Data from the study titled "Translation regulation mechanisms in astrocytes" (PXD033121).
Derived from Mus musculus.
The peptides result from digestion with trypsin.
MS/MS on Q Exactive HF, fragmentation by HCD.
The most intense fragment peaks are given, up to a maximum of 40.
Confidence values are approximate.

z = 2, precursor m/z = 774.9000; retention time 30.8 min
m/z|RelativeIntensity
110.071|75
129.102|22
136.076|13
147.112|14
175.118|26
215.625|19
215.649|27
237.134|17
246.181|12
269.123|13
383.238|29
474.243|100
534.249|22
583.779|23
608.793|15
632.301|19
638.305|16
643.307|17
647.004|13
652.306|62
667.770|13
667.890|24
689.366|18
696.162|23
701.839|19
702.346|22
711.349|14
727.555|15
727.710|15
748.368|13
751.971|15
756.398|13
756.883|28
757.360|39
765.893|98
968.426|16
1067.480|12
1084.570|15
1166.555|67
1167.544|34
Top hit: [Acetyl]-ERHPGSFDVVHVK
Confidence: very low, 30%
Next best: something unlisted [medium, 70%]
Neutral mass: 1547.785 Da
Peak labels:
- 110.071: Imm-H
- 129.102: y(1)-H2O+
- 147.112: y(1)+
- 237.134: internal-VH
- 246.181: y(2)+
- 383.238: y(3)+
- 534.249: b(9)++
- 583.779: b(10)++
- 643.307: b(11)-H2O++
- 652.306: b(11)++
- 689.366: y(12)++
- 701.839: b(12)++
- 702.346: b(12)++ 13C
- 765.893: precursor-H2O++
- 968.426: b(8)+
- 1067.480: b(9)+
- 1084.570: y(10)+
- 1166.555: b(10)+